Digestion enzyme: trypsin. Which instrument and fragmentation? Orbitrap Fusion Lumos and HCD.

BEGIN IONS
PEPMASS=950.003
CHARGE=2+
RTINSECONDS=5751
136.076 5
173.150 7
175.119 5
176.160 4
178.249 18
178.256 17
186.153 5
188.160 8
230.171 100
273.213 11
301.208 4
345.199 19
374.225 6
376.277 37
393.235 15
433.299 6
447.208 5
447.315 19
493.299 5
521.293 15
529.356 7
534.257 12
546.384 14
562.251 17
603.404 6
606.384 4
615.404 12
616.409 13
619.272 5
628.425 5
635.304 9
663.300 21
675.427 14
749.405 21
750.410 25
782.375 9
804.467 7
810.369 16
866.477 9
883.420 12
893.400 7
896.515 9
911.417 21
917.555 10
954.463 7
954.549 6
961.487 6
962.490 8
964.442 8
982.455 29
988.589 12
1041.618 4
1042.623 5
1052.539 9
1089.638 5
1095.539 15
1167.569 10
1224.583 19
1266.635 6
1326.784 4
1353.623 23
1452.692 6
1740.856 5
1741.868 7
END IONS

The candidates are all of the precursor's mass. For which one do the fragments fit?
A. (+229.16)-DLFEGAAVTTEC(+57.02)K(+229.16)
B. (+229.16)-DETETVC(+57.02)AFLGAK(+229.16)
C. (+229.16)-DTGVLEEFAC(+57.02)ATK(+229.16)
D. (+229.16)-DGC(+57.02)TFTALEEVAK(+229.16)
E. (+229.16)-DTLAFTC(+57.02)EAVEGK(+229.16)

Selected: D, (+229.16)-DGC(+57.02)TFTALEEVAK(+229.16). Compare the matched b and y ions: 2 for A, 4 for B, 2 for C, 19 for D and 4 for E.

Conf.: confident
Fragment ions:
mz,ion
230.171,tag ion
345.199,b1
374.225,a2
376.277,y1
447.315,y2
529.356,y3-17
534.257,a3
546.384,y3
562.251,b3
635.304,a4
663.300,b4
675.427,y4
749.405,y11(2+)
782.375,a5
804.467,y5
810.369,b5
883.420,a6
893.400,b6-18
911.417,b6
917.555,y6
954.463,a7
964.442,b7-18
982.455,b7
988.589,y7
1089.638,y8
1095.539,b8
1224.583,b9
1353.623,b10
1452.692,b11